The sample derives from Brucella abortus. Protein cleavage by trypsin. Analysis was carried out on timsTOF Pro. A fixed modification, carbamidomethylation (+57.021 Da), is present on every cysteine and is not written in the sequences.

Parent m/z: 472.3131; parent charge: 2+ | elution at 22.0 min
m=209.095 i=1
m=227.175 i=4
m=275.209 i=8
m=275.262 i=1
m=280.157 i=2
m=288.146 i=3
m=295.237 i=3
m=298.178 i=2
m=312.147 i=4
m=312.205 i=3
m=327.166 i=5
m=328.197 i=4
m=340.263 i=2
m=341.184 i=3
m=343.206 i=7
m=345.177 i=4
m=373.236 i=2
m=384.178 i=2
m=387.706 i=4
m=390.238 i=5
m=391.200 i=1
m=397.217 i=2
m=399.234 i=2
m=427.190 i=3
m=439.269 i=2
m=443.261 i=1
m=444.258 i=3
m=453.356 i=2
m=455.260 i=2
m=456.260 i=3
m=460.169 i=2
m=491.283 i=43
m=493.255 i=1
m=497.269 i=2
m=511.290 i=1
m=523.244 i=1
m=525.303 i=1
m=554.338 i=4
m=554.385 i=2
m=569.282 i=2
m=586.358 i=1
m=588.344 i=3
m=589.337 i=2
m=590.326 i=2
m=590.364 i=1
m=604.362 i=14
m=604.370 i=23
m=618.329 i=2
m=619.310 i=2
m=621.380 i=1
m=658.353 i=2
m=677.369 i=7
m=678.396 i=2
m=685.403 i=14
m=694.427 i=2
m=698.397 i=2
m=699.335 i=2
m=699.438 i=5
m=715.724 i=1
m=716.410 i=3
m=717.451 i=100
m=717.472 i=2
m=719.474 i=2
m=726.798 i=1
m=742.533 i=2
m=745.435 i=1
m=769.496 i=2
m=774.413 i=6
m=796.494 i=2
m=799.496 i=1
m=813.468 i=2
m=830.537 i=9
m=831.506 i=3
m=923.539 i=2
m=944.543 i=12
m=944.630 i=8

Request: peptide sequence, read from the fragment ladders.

Precursor at m/z 472.3131 and 2+, hence neutral mass 942.612 Da.

Starting from water plus a proton (19.018), the y series reads from the C-terminus:
y2 275.209: +256.191 = a mass that would fit K + K
y3 390.238: +115.029 = D
y4 491.283: +101.045 = T
y5 604.370: +113.087 = L/I
y6 717.451: +113.081 = L/I
y7 830.537: +113.086 = L/I
Remaining mass between the last y ion and MH+: 113.08 = L/I

b ladder, starting at 1.007 for a proton, read from the N-terminus:
b2 227.175: +226.168 = a mass that would fit L/I + L/I
b3 340.263: +113.088 = L/I
b5 554.385: +214.122 = possibly L/I + T
Taking water and the last b ion from MH+ leaves 371.22 = a gap, left open

Putting the steps together: LLLLTD[256.191 Da]. This is not a full sequence. Each L may be isoleucine.

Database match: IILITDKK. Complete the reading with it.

KK weighs 256.190, for the gap of 256.191.
Total: 942.611 Da calculated, 942.612 Da from the precursor.

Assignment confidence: very high, 99%
Peaks accounted for: b2 227.175; y2 275.209; TDK-H2O internal 327.166; b3 340.263; TDK internal 345.177; y3 390.238; y4 491.283; b5 554.385; y5-H2O 586.358; y5 604.370; y6-H2O 699.438; y6 717.451; y7 830.537